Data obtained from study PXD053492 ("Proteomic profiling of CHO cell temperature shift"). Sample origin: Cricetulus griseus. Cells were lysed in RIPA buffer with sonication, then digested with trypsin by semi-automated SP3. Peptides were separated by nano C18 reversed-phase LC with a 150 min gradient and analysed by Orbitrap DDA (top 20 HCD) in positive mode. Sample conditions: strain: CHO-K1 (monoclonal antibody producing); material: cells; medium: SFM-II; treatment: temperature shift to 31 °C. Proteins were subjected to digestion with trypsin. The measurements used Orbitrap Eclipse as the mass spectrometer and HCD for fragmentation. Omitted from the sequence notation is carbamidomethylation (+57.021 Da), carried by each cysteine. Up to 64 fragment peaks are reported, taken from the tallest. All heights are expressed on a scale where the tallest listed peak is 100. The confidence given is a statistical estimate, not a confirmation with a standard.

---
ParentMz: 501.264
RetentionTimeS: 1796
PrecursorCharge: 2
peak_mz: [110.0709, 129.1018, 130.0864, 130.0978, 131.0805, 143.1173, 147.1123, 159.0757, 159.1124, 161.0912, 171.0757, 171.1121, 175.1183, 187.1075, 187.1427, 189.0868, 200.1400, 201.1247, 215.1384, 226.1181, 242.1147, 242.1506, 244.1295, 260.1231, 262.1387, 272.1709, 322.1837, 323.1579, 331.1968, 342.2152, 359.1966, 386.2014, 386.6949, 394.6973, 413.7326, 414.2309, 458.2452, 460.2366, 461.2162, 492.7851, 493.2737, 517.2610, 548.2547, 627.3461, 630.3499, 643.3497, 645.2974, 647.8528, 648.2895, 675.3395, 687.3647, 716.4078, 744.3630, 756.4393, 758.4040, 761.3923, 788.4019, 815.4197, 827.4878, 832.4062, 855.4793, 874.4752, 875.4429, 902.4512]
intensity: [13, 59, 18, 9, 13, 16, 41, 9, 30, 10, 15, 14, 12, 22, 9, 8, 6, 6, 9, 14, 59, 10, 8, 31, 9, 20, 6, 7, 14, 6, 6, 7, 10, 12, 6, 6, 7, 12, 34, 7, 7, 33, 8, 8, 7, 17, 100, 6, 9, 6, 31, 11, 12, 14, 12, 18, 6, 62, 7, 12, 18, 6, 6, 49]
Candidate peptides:
  VSGAGLGPSEK, probability 99%
Modifications: none | Molecular formula: C42H72N12O16 | Monoisotopic mass: 1000.5189 Da | Matched intensity: 44% | Bonds covered: 8 of 10 | Residues the ladder does not order: P8-E10
Matched peaks: y1-H2O (129.1018); y1-NH3 (130.0864); y1 (147.1123); a2 (159.1124); b2 (187.1075); b3-H2O (226.1181); int GPS (242.1147); int AGL (242.1506); b3 (244.1295); y4 (460.2366); y5 (517.2610); y6 (630.3499); y7 (687.3647); y8 (758.4040); y9 (815.4197); y10 (902.4512)